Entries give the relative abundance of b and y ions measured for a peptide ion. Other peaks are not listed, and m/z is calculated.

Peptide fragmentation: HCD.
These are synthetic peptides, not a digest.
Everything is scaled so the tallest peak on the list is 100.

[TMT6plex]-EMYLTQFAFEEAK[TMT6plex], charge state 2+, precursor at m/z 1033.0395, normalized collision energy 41
359.213; 100 = b1
376.276; 47 = y1
447.313; 41 = y2
462.255; 28 = y6(2+)
490.253; 97 = b2
576.355; 24 = y3
653.317; 86 = b3
705.398; 12 = y4
766.401; 43 = b4
852.466; 12 = y5
867.448; 21 = b5
923.504; 13 = y6
995.507; 17 = b6
1070.572; 8 = y7
1142.575; 9 = b7
1213.612; 5 = b8
1299.678; 3 = y9

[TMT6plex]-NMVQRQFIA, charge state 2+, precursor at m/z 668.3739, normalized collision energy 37
203.139; 20 = y2
344.213; 70 = b1
429.745; 84 = b5(2+)
475.254; 64 = b2
478.266; 2 = y4
493.774; 45 = b6(2+)
567.308; 100 = b7(2+)
574.322; 95 = b3
623.850; 49 = b8(2+)
634.367; 12 = y5
702.381; 49 = b4
762.426; 13 = y6
858.482; 6 = b5
861.494; 13 = y7
986.540; 2 = b6
992.535; 15 = y8
1133.609; 3 = b7

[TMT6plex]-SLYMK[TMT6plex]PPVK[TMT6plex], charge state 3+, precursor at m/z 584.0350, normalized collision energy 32
317.202; 10 = b1
335.228; 14 = y4(2+)
376.276; 20 = y1
430.286; 10 = b2
475.344; 3 = y2
513.857; 9 = y5(2+)
541.328; 100 = b5(2+)
572.397; 18 = y3
579.378; 13 = y6(2+)
589.854; 6 = b6(2+)
593.350; 10 = b3
660.909; 12 = y7(2+)
669.450; 76 = y4
687.915; 15 = b8(2+)
717.451; 9 = y8(2+)
724.390; 6 = b4
1081.648; 6 = b5

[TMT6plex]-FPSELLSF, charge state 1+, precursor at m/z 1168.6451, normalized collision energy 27
253.118; 2 = y2
377.239; 100 = b1
474.291; 6 = b2
561.323; 11 = b3
690.366; 60 = b4
792.414; 40 = y7
803.450; 74 = b5
916.534; 78 = b6
1003.566; 37 = b7

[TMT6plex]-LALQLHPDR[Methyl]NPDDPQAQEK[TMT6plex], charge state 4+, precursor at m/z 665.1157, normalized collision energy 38
343.254; 7 = b1
376.276; 44 = y1
414.291; 14 = b2
453.292; 20 = b6(2+)
465.266; 9 = y6(2+)
467.944; 3 = b10(3+)
505.318; 47 = y2
527.375; 22 = b3
538.637; 11 = b12(3+)
576.979; 100 = b13(3+)
609.330; 19 = b14(3+)
633.377; 76 = y3
652.016; 12 = b15(3+)
655.434; 57 = b4
675.695; 5 = b16(3+)
701.412; 7 = b10(2+)
704.414; 54 = y4
768.518; 51 = b5
807.452; 12 = b12(2+)
832.473; 5 = y5
864.965; 59 = b13(2+)
876.939; 25 = y13(2+)
905.577; 7 = b6
929.525; 32 = y6
977.521; 6 = b15(2+)
1044.552; 4 = y7

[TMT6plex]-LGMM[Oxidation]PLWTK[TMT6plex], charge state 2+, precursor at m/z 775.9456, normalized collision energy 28
343.254; 66 = b1
376.276; 44 = y1
400.276; 19 = b2
477.323; 49 = y2
510.791; 5 = y6(2+)
531.316; 49 = b3
663.403; 35 = y3
678.352; 71 = b4
873.540; 100 = y5
888.488; 19 = b6
1020.575; 14 = y6
1074.568; 15 = b7
1151.615; 8 = y7
1175.615; 9 = b8
1208.637; 25 = y8

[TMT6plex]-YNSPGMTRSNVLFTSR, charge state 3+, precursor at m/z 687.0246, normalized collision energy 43
175.119; 100 = y1
262.151; 19 = y2
363.199; 19 = y3
393.234; 37 = b1
462.251; 2 = y8(2+)
507.276; 38 = b2
510.267; 22 = y4
540.301; 1 = y9(2+)
568.790; 6 = b8(2+)
590.825; 1 = y10(2+)
594.308; 42 = b3
612.306; 3 = b9(2+)
623.351; 25 = y5
656.346; 3 = y11(2+)
669.327; 31 = b10(2+)
684.856; 1 = y12(2+)
718.861; 17 = b11(2+)
722.420; 8 = y6
733.383; 8 = y13(2+)
748.383; 35 = b5
775.403; 9 = b12(2+)
776.899; 3 = y14(2+)
833.920; 4 = y15(2+)
836.462; 8 = y7
848.938; 3 = b13(2+)
879.423; 11 = b6
923.495; 16 = y8
942.977; 3 = b15(2+)
980.471; 4 = b7

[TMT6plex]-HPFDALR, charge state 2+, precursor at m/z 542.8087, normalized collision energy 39
175.119; 70 = y1
288.203; 4 = y2
359.240; 100 = y3
363.692; 39 = b4(2+)
367.229; 98 = b1
399.211; 20 = b5(2+)
455.753; 1 = b6(2+)
464.282; 1 = b2
474.267; 5 = y4
611.350; 8 = b3
621.336; 4 = y5
718.388; 96 = y6
726.377; 38 = b4
797.414; 16 = b5

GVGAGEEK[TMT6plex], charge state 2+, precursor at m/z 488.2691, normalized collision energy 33
157.097; 21 = b2
214.119; 53 = b3
285.156; 10 = b4
342.177; 3 = b5
346.195; 8 = y4(2+)
376.276; 57 = y1
381.713; 5 = y5(2+)
410.224; 7 = y6(2+)
459.758; 2 = y7(2+)
505.318; 85 = y2
634.361; 24 = y3
691.382; 100 = y4
762.419; 11 = y5
819.441; 34 = y6

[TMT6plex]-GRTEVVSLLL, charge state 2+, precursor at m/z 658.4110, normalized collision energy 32
132.102; 3 = y1
245.186; 20 = y2
386.729; 4 = b5(2+)
436.264; 10 = b6(2+)
479.780; 39 = b7(2+)
536.322; 100 = b8(2+)
592.864; 94 = b9(2+)
673.383; 2 = b4
772.451; 1 = b5
871.520; 4 = b6
958.552; 6 = b7
1071.636; 12 = b8
1184.720; 2 = b9